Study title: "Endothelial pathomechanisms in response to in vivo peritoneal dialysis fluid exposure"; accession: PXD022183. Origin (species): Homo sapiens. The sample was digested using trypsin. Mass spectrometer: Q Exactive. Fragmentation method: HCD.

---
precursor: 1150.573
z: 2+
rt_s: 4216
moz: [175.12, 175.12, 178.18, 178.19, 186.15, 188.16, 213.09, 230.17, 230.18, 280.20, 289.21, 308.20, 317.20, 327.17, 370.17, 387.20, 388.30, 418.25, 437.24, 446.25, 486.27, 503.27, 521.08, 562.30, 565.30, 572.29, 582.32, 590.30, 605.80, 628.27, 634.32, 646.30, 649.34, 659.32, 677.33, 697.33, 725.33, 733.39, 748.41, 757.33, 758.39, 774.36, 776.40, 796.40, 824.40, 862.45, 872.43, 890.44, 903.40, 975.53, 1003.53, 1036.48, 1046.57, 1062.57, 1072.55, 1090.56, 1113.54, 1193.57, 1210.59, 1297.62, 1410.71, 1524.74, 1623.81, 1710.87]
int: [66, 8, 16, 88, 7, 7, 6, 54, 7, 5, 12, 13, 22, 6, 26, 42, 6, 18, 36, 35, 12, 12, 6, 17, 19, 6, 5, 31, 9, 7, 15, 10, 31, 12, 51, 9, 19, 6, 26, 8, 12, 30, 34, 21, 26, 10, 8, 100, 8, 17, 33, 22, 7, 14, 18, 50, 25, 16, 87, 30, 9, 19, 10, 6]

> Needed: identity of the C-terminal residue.
That is arginine (R).

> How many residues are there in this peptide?
The peptide has 19 residues.

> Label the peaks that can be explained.
- 175.12: y1
- 387.20: y3
- 486.27: y4
- 646.30: y5
- 774.36: y6
- 903.40: y7
- 1113.54: y9
- 1210.59: y10
- 605.80: y10²⁺
- 1297.62: y11
- 1410.71: y12
- 1524.74: y13
- 1623.81: y14
- 317.20: b1
- 446.25: b2
- 503.27: b3
- 590.30: b4
- 677.33: b5
- 776.40: b6
- 890.44: b7
- 1003.53: b8
- 1090.56: b9
- 370.17: y3-NH3
- 757.33: y6-NH3
- 1193.57: y10-NH3
- 572.29: b4-H2O
- 659.32: b5-H2O
- 758.39: b6-H2O
- 872.43: b7-H2O
- 1072.55: b9-H2O
- 289.21: a1
- 418.25: a2
- 562.30: a4
- 649.34: a5
- 748.41: a6
- 862.45: a7
- 975.53: a8
- 1062.57: a9
- 213.09: int PD
- 308.20: int PPL
- 437.24: int PPLE
- 565.30: int PPLEQ
- 628.27: int PLEQC(cam)
- 725.33: int PPLEQC(cam)
- 230.17: whole tag

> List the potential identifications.
(tmt)-SEGSSVNLSPPLEQC(cam)VPDR
Match confidence: 99%